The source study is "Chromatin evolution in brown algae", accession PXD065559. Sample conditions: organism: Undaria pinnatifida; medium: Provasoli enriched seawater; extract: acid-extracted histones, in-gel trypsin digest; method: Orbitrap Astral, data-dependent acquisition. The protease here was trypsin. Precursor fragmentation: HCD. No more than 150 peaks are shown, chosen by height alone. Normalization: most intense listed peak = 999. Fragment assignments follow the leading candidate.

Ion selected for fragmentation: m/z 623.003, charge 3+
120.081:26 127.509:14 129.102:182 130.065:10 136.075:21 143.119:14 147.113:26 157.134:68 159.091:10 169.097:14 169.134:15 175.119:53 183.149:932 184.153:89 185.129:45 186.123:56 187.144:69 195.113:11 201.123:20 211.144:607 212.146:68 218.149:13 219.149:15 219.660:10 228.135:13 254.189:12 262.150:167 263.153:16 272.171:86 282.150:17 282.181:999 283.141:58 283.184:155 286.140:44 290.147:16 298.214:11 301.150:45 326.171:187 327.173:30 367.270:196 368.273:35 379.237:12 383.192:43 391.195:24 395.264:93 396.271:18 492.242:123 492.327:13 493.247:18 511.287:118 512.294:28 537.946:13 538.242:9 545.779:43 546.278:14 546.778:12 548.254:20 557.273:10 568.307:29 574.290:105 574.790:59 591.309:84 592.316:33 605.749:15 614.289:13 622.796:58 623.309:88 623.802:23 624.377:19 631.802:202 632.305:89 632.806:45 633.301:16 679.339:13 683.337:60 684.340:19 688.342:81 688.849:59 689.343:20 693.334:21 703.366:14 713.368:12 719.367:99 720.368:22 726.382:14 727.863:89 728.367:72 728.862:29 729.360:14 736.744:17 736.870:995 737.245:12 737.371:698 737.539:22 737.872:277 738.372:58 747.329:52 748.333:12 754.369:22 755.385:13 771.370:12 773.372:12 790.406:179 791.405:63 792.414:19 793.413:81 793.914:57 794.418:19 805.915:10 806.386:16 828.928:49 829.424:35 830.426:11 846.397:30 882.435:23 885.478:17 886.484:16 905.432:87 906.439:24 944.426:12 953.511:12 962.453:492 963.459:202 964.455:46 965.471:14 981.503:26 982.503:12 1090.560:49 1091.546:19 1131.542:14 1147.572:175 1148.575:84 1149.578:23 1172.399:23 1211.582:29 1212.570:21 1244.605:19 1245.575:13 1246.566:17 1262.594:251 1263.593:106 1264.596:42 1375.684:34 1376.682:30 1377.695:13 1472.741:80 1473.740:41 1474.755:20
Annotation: 175.119 y_1; 262.150 y_2; 391.195 y_3; 492.242 y_4; 591.309 y_5; 719.367 y_6; 790.406 y_7; 905.432 y_8; 962.453 y_9; 545.779 y_10 2+; 1147.572 y_11; 574.290 y_11 2+; 1262.594 y_12; 631.802 y_12 2+; 1375.684 y_13; 688.342 y_13 2+; 1472.741 y_14; 736.870 y_14 2+; 793.413 y_15 2+; 828.928 y_16 2+; 885.478 y_17 2+; 211.144 b_2; 282.181 b_3; 395.264 b_4; 773.372 y_7-NH3; 1245.575 y_12-NH3; 679.339 y_13-H2O 2+; 727.863 y_14-H2O 2+; 183.149 a_2; 254.189 a_3; 367.270 a_4; 157.134 int. LA-CO; 185.129 int. LA; 186.123 int. GK; 201.123 int. VT; 228.135 int. QV; 286.140 int. IDG; 298.214 int. LAI; 301.150 int. DGK; 326.171 int. PID; 383.192 int. PIDG; 511.287 int. PIDGK; 568.307 int. PIDGKG; 184.153 a_2 iso1; 212.146 b_2 iso1; 263.153 y_2 iso1; 283.184 b_3 iso1; 327.173 int. PID iso1; 368.273 a_4 iso1; 396.271 b_4 iso1; 493.247 y_4 iso1; 512.294 int. PIDGK iso1; 546.278 y_10 2+ iso1; 546.778 y_10 2+ iso2; 574.790 y_11 2+ iso1; 592.316 y_5 iso1; 632.305 y_12 2+ iso1; 632.806 y_12 2+ iso2; 688.849 y_13 2+ iso1; 720.368 y_6 iso1; 728.367 y_14-H2O 2+ iso1; 728.862 y_14-H2O 2+ iso2; 729.360 y_14-H2O 2+ iso3; 737.371 y_14 2+ iso1; 737.872 y_14 2+ iso2; 738.372 y_14 2+ iso3; 791.405 y_7 iso1; 792.414 y_7 iso2; 793.914 y_15 2+ iso1; 794.418 y_15 2+ iso2; 829.424 y_16 2+ iso1; 906.439 y_8 iso1; 963.459 y_9 iso1; 964.455 y_9 iso2; 1148.575 y_11 iso1; 1149.578 y_11 iso2; 1263.593 y_12 iso1; 1264.596 y_12 iso2; 1376.682 y_13 iso1; 1377.695 y_13 iso2; 1473.740 y_14 iso1; 1474.755 y_14 iso2
Candidate peptides:
* PLAIPIDGKGDAQVTESR	99%
Mods: none
Chemical formula: C80H135N23O28
Theoretical neutral mass: 1865.9847 Da
Matched intensity: 86%
Bonds covered: 17 of 17
Protein: ATP synthase subunit alpha (atpA, A0A6B7IHV9)
Precursor neutral mass: 1865.987 Da
Order not shown by the fragments: none